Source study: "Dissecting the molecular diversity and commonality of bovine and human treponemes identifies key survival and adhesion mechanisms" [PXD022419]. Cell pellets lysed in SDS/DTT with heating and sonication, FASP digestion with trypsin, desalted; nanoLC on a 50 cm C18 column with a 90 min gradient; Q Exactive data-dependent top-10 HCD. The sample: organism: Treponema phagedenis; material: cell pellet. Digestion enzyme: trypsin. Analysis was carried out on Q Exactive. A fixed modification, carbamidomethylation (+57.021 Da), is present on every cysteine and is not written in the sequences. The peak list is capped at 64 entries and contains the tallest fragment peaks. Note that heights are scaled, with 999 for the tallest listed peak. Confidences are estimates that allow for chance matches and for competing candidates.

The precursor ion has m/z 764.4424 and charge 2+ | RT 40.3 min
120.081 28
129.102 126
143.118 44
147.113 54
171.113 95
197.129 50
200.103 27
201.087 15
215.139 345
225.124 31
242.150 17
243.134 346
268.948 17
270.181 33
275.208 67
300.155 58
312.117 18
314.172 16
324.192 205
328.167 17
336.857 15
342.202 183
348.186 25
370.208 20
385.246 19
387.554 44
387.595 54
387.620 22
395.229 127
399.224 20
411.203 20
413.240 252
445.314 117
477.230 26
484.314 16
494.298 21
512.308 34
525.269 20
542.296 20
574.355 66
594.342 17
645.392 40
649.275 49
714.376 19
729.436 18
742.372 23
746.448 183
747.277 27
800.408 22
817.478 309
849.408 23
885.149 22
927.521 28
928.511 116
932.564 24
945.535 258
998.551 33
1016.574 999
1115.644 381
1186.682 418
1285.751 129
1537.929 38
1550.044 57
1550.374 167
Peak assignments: 147.113 y1 | 275.208 y2 | 445.314 y4 | 574.355 y5 | 645.392 y6 | 746.448 y7 | 817.478 y8 | 945.535 y9 | 1016.574 y10 | 1115.644 y11 | 1186.682 y12 | 1285.751 y13 | 243.134 b2 | 342.202 b3 | 413.240 b4 | 512.308 b5 | 129.102 y1-H2O | 927.521 y9-H2O | 928.511 y9-NH3 | 225.124 b2-H2O | 324.192 b3-H2O | 395.229 b4-H2O | 494.298 b5-H2O | 215.139 a2 | 385.246 a4 | 484.314 a5 | 143.118 int. VA-CO | 171.113 int. VA | 200.103 int. AQ | 201.087 int. AE | 242.150 int. AVA | 270.181 int. VAV | 300.155 int. EGI | 370.208 int. AVAQ
Likeliest peptide: EIVAVAQATAEGIKK (0.99)
Modifications: none
Chemical formula: C67H118N18O22
Calculated monoisotopic mass: 1526.8668 Da
Intensity explained: 84%
Bond coverage: 12 of 14